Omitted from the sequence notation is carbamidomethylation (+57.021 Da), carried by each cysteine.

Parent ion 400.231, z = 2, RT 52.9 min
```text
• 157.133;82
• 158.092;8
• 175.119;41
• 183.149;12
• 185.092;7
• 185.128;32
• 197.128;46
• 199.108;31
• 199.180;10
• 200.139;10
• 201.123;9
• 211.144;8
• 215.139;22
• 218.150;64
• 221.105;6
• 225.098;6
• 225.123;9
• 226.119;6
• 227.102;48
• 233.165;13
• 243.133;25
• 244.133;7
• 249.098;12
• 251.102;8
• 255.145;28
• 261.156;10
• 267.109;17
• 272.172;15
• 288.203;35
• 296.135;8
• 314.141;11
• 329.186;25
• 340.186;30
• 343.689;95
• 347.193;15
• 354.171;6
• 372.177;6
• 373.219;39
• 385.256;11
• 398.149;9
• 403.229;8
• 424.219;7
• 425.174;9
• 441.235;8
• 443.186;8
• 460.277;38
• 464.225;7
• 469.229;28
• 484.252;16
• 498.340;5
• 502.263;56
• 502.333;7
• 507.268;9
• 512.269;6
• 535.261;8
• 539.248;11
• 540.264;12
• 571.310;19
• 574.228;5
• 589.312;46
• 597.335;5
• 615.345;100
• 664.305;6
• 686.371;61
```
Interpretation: LPELEAK
Assignment confidence: 80%
Lower-ranked matches: IPELEAK (prob. 20%)
These differ only by I and L, which have the same mass.
Observed mass: 798.447 Da
Peak annotations, assuming the first:
218.150	y2
347.193	y3
460.277	y4
686.371	y6
343.689	y6++
211.144	b2
340.186	b3
200.139	y2-H2O
201.123	y2-NH3
571.310	y5-H2O
183.149	a2
372.177	internal-ELE
469.229	internal-PELE
540.264	internal-PELEA

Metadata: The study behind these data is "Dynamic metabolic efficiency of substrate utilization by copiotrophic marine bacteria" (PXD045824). Organisms in this study: Alteromonas macleodii and Ruegeria pomeroyi DSS-3. Sample conditions: strain: DSS-3; material: cells; medium: glucose + acetate. Enzymatic digestion was performed using trypsin. Spectra were acquired on Orbitrap Fusion.